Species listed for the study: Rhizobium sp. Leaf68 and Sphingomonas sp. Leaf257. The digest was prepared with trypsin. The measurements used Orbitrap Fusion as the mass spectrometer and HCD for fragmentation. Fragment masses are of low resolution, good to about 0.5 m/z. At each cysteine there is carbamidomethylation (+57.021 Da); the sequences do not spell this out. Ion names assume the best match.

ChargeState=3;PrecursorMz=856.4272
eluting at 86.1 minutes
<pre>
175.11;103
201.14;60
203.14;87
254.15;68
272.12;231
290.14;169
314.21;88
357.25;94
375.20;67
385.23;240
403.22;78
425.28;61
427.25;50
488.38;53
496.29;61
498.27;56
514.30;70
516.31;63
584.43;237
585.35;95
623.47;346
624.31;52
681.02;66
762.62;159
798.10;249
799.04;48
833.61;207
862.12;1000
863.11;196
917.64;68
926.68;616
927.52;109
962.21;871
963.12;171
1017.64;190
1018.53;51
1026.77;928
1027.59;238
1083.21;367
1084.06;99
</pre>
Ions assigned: y1+ at 175.11; y6+ at 584.43; y12++ at 623.47; y13++ at 681.02; y14++ at 762.62; y15++ at 798.10; y16++ at 833.61; y17++ at 862.12; y18++ at 926.68; y19++ at 962.21; y20++ at 1026.77; y21++ at 1083.21; b2+ at 203.14; b3+ at 290.14; b4+ at 403.22; b5+ at 516.31; y5-NH3+ at 496.29; y18-H2O++ at 917.64; y20-H2O++ at 1017.64; b3-H2O+ at 272.12; b4-H2O+ at 385.23; b5-H2O+ at 498.27; a4+ at 375.20; a5+ at 488.38; y6+ M+1 at 585.35
Peptide candidates:
  MASLLEAEGAAYDVAGYRDAPAGLR (99%)
Modifications: none; Theoretical neutral mass: 2566.2486 Da; Precursor error: +4.4 ppm; Intensity explained: 82%; Measured neutral mass: 2566.260 Da; Order not shown by the fragments: M1-A2, V14-D19, A20-L24